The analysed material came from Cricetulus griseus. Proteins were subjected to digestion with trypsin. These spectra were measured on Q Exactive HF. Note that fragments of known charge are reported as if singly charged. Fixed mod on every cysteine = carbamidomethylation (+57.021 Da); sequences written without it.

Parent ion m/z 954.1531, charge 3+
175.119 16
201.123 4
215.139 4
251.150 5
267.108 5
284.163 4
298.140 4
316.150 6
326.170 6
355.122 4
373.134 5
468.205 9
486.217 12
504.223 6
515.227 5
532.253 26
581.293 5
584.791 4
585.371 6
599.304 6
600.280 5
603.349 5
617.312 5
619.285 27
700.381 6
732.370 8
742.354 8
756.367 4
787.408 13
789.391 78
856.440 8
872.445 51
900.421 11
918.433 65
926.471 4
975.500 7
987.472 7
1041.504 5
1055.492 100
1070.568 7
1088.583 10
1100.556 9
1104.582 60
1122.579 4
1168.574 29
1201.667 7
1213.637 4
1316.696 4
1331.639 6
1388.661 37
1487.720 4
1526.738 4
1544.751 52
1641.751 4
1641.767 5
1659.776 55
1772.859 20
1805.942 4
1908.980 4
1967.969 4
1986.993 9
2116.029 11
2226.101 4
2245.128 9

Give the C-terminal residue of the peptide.
Arginine, i.e. R.

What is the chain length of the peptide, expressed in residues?
26 amino acid residues.

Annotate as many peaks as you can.
mz,ion
175.119,y1 +R
532.253,y4 +PME
619.285,y5 +S
732.370,y6 +L
789.391,y7 +G
918.433,y8 +E
1055.492,y9 +H
1168.574,y10 +L
584.791,y10²⁺
1331.639,y11 +Y
1388.661,y12 +G
1487.720,y13 +V
1544.751,y14 +G
1659.776,y15 +N[+0.9840]
1772.859,y16 +L
1986.993,y18 +TL
2116.029,y19 +E
201.123,b2 +LS
316.150,b3 +D
617.312,b6 +STL
975.500,b9 +KET
1088.583,b10 +L
1201.667,b11 +L
1316.696,b12 +N[+0.9840]
1805.942,b17
515.227,y4-NH3
900.421,y8-H2O
1526.738,y14-H2O
1641.767,y15-H2O
2226.101,y20-H2O
298.140,b3-H2O
486.217,b5-H2O
599.304,b6-H2O
856.440,b8-H2O
1070.568,b10-H2O
215.139,internal TL
251.150,internal LH
267.108,internal HE

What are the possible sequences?
LSDSTLKETLLN[+0.9840]GVGYLHEGLSPMER - 99%

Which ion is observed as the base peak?
The identity of the m/z 1055.492 peak is y9: the last 9 residues (HEGLSPMER), charge 1+.

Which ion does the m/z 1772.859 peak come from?
The identity of the m/z 1772.859 peak is y16: the last 16 residues (LNGVGYLHEGLSPMER), charge 1+.